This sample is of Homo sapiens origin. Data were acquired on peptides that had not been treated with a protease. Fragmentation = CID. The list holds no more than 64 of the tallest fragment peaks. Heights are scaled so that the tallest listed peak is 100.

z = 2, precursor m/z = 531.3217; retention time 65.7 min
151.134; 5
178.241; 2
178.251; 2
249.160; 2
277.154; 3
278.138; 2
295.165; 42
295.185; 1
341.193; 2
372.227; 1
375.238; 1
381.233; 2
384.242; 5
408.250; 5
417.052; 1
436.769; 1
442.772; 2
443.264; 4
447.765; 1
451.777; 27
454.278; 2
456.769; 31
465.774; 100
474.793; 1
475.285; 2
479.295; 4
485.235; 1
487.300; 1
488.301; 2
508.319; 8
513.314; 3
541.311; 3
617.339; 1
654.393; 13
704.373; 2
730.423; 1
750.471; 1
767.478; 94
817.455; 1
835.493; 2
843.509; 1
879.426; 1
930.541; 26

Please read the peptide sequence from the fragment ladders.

The 2+ precursor at m/z 531.3217 corresponds to a neutral mass of 1060.629 Da.

Here is the b series, read from the N-terminus and starting from a proton (1.007):
b(n) 341.193: +340.186 = residues not identified by this step
b(n) 454.278: +113.085 = L/I
b(n) 541.311: +87.033 = S
b(n) 654.393: +113.082 = L/I
b(n) 767.478: +113.085 = L/I
b(n) 930.541: +163.063 = Y
The whole peptide (MH+ - H2O) lies 113.08 above the last b ion, matching L/I

What the steps support is [340.186]LSLLYL; they leave the rest open. Any L could be I.

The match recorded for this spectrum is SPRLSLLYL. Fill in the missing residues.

Gap 340.186 -> SPR (340.186)
Whole peptide: calculated 1060.628 Da, measured 1060.629.

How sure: high, 99%
Ion assignments: y2-H2O 277.154; y2 295.165; b3 341.193; b7-H2O++ 375.238; b7++ 384.242; y3 408.250; b4 454.278; b8-H2O++ 456.769; b8++ 465.774; y8-NH3++ 479.295; a5 513.314; b5 541.311; b6 654.393; b7 767.478; b8 930.541